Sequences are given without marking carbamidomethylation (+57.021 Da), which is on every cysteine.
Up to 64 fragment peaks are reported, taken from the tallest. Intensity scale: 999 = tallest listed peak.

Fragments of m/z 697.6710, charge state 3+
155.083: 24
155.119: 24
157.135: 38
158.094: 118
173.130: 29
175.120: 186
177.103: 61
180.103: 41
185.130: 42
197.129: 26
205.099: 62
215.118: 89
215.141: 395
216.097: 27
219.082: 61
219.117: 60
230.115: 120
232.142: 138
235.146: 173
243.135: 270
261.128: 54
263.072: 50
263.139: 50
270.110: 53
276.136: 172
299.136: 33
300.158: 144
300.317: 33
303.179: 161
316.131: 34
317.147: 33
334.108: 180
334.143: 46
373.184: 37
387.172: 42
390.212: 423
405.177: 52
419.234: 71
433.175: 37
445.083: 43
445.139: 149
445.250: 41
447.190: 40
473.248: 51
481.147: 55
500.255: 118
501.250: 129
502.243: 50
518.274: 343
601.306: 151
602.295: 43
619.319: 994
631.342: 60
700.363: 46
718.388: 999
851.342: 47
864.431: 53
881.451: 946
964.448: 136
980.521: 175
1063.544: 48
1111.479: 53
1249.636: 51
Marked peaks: 718.388: y_7, 619.319: y_6, 881.451: y_8, 390.212: y_4, 215.141: a_2, 518.274: y_5, 243.135: b_2, 175.120: y_1, 334.108: internal M(+15.99)AD, 980.521: y_9, 235.146: internal VY-CO, 276.136: internal GFA, 303.179: y_3, 601.306: y_6-H2O, 300.158: b_3, 232.142: y_2, 964.448: b_9, 501.250: y_5-NH3, 230.115: internal TQ, 500.255: b_5-H2O, 158.094: y_1-NH3, 215.118: y_2-NH3, 205.099: internal GF, 219.082: internal M(+15.99)A, 177.103: internal GF-CO, 631.342: b_6, 481.147: internal M(+15.99)ADM(+15.99), 261.128: internal LM(+15.99), 1111.479: b_10, 864.431: y_8-NH3, 405.177: internal EGFA, 263.139: internal VY, 263.072: internal DM(+15.99), 334.143: internal EGF, 602.295: y_6-NH3, 185.130: internal AL, 447.190: internal LM(+15.99)AD, 157.135: internal AL-CO, 373.184: y_4-NH3, 433.175: internal ADM(+15.99)V, 316.131: internal EGF-H2O, 299.136: internal TQS-H2O, 317.147: internal TQS, 216.097: internal QS
Call: LEGFALM(+15.99)ADM(+15.99)VYVTQSAGR (99%)
PTMs: oxidation on M7 and oxidation on M10
Precursor mass error: +4.7 ppm
Cleavages seen: 13 of 18
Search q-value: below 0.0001
Precursor neutral mass: 2089.991 Da
Residues whose order the peaks leave open: L1-E2, F4-L6, M7-D9

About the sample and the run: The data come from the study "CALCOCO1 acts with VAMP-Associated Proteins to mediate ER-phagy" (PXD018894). Species of origin: Homo sapiens. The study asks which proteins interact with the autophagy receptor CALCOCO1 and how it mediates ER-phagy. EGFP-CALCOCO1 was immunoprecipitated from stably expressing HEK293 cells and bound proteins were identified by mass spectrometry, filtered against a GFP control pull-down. Sample details: strain: Flp-In T-REx HEK293; material: cell lysate; genotype: stable expression of EGFP-CALCOCO1; treatment: bait: EGFP-CALCOCO1; extract: GFP immunoprecipitate. The digestion used trypsin. Spectra were recorded on Q Exactive using HCD fragmentation.